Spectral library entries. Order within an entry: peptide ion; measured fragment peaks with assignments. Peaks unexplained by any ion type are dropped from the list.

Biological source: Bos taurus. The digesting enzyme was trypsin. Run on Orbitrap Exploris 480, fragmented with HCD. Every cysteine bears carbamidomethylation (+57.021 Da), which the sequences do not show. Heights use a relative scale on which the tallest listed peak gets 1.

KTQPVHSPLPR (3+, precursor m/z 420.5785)
> 110.071   1.000 <immonium H>
> 112.087   0.066 <immonium R-17>
> 175.119   0.381 <y1>
> 212.103   0.285 <internal TQ-18>
> 212.139   0.079 <b2-18>
> 225.098   0.090 <internal HS>
> 230.113   0.144 <internal TQ>
> 241.658   0.093 <y4^2>
> 255.145   0.288 <y2-17>
> 272.171   0.681 <y2>
> 325.187   0.110 <internal QPV>
> 344.697   0.178 <y6-18^2>
> 346.200   0.117 <b6^2>
> 353.703   0.169 <y6^2>
> 385.255   0.226 <y3>
> 442.759   0.135 <y8-18^2>
> 451.763   0.143 <y8^2>
> 482.308   0.705 <y4>
> 506.787   0.099 <y9-18^2>
> 507.283   0.098 <y9-17^2>
> 537.303   0.075 <b5-17>
> 554.330   0.181 <b5>
> 569.340   0.487 <y5>
> 688.391   0.068 <y6-18>
> 706.400   0.227 <y6>
> 805.471   0.076 <y7>
> 884.506   0.087 <y8-18>
> 902.520   0.319 <y8>
Confidence: almost certain, 99%